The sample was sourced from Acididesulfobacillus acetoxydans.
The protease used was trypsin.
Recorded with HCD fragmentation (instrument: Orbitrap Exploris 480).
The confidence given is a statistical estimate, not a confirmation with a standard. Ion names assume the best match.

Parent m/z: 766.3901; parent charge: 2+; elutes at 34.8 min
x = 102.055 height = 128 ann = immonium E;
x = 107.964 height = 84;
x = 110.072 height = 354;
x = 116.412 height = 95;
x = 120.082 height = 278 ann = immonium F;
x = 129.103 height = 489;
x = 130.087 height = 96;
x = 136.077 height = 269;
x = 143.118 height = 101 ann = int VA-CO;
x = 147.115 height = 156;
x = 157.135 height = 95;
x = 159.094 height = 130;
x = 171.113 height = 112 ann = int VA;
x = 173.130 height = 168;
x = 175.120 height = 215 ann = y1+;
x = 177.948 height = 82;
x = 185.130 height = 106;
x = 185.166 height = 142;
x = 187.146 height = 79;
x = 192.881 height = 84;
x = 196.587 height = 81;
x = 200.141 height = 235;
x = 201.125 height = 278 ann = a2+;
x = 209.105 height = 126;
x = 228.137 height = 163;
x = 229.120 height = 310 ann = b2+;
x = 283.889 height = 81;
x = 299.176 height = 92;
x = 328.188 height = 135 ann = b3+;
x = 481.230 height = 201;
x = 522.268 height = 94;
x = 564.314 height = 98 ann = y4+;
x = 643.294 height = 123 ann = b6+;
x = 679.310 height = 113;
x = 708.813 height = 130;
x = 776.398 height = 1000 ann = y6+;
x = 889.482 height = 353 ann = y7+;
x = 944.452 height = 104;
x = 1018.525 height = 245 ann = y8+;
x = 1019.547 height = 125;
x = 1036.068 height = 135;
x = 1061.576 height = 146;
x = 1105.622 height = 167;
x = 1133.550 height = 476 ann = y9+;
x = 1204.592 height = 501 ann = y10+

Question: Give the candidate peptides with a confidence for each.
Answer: LDVADELPDEFIR
Confidence: almost certain

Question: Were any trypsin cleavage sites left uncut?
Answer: None present.

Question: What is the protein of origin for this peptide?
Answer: Amylopullulanase (DEACI_0811, A0A8S0X6R7), residues 502 to 514.